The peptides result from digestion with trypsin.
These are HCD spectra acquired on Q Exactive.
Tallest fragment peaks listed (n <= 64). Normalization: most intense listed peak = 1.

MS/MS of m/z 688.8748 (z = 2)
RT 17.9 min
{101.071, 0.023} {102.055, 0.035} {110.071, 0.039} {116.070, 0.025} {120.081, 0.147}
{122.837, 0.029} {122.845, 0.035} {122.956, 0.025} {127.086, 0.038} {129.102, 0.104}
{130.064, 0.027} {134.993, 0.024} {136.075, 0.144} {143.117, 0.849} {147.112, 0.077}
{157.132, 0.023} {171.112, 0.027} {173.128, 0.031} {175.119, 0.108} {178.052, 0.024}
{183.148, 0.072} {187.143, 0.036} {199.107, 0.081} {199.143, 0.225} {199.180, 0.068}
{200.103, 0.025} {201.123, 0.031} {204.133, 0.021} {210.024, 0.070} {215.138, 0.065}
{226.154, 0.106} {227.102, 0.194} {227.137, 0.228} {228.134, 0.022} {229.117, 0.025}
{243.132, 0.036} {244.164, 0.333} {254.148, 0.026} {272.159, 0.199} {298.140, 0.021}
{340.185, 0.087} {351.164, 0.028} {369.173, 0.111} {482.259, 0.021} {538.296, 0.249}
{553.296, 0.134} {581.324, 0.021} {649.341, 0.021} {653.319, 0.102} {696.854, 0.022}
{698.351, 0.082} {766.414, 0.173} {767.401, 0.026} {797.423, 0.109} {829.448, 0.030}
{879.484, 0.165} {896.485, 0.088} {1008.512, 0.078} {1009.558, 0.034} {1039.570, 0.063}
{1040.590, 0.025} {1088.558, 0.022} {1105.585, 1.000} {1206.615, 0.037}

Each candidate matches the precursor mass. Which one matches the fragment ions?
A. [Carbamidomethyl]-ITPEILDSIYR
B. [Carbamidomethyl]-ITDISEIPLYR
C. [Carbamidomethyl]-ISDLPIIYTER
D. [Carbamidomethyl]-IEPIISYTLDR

Final answer: A, [Carbamidomethyl]-ITPEILDSIYR.

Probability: 0.85
Interpreted peaks:
m/z 1105.585: y9
m/z 143.117: a1
m/z 244.164: a2
m/z 538.296: y4
m/z 272.159: b2
m/z 227.102: internal PE
m/z 766.414: y6
m/z 879.484: y7
m/z 136.075: immonium Y
m/z 553.296: y9++
m/z 175.119: y1
m/z 653.319: y5
m/z 340.185: internal PEI
m/z 199.107: internal TP
m/z 215.138: internal EI-CO
m/z 1039.570: b9
m/z 1206.615: y10
m/z 243.132: internal EI
m/z 102.055: immonium E
m/z 173.128: internal SI-CO
m/z 201.123: internal SI
m/z 171.112: b1
m/z 254.148: b2-H2O
m/z 229.117: internal LD
m/z 1088.558: y9-NH3